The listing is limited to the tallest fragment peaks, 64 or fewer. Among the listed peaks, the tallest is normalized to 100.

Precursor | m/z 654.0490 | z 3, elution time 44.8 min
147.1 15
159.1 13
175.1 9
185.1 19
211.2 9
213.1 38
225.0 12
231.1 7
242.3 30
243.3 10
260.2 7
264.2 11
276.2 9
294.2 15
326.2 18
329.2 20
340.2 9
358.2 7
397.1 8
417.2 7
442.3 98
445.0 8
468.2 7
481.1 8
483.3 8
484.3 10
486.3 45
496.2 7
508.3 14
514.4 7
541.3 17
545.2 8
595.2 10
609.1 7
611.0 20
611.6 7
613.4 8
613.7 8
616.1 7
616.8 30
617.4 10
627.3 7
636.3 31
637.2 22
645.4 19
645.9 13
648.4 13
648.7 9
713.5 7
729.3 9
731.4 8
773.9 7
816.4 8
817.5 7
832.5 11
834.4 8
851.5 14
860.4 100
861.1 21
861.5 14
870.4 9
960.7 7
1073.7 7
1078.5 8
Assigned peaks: 147.1 [y1], 242.3 [b2], 260.2 [y2], 329.2 [b3], 481.1 [y8²⁺], 545.2 [b5], 616.8 [y16³⁺], 648.4 [precursor-H2O³⁺], 713.5 [y6-H2O], 731.4 [y6], 816.4 [y14²⁺], 832.5 [y7], 860.4 [y15²⁺], 960.7 [y8], 1073.7 [y9]
Putative peptide: LKSSELQTIKTELTQIK
Match confidence: confident, 99%
Close rivals: none close
Modified residues: none
Formula: C86H154N22O29
Calculated mass: 1959.1252 Da
Explained intensity: 29%
From protein: RNA-binding protein Raly (Raly, Q64012)
Residues: 182-198
Measured neutral mass: 1959.125 Da
Order not shown by the fragments: S4-E5, L6-T8, E12-Q15

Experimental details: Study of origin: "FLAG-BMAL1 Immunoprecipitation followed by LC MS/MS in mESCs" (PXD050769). The analysed material came from Mus musculus. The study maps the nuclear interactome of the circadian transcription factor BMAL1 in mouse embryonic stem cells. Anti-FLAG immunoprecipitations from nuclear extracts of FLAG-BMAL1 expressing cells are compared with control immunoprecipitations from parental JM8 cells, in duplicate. Sample details: strain: embryonic stem cells; material: nuclear extract; genotype: FLAG-BMAL1 expressing; treatment: anti-FLAG immunoprecipitation; extract: anti-FLAG pull-down, on-bead tryptic digest. Digestion: trypsin. Fragment spectra were generated by HCD and measured on LTQ Orbitrap. The fragment scans are low resolution (about ±0.5 m/z).